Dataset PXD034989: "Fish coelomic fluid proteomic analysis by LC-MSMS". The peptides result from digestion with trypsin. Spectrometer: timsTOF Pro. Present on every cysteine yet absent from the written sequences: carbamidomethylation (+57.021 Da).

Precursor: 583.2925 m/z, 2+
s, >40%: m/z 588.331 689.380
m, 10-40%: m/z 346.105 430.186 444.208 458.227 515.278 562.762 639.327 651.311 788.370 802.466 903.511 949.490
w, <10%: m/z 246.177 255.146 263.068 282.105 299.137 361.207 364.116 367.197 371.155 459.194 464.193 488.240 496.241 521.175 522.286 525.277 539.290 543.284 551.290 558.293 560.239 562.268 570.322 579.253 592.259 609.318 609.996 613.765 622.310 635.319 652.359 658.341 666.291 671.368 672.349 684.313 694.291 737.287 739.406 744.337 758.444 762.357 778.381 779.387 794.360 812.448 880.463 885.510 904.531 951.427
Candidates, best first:
1) DM[Oxidation]TITLNDVK (high, 99%)
PTMs: oxidation on M2 | Order not shown by the fragments: D1-M2, L6-N7, V9-K10
Fragment ions: y2 (246.177), b2 (263.068), b3-H2O (346.105), y3 (361.207), b3 (364.116), internal-TLND (444.208), y4-NH3 (458.227), b4-H2O (459.194), p-CH4SO^2+ (551.290), b5-H2O (560.239), y5-H2O (570.322), y5 (588.331), y6-H2O (671.368), y6-NH3 (672.349), y6 (689.380), y7 (802.466), y8-H2O (885.510), y8 (903.511)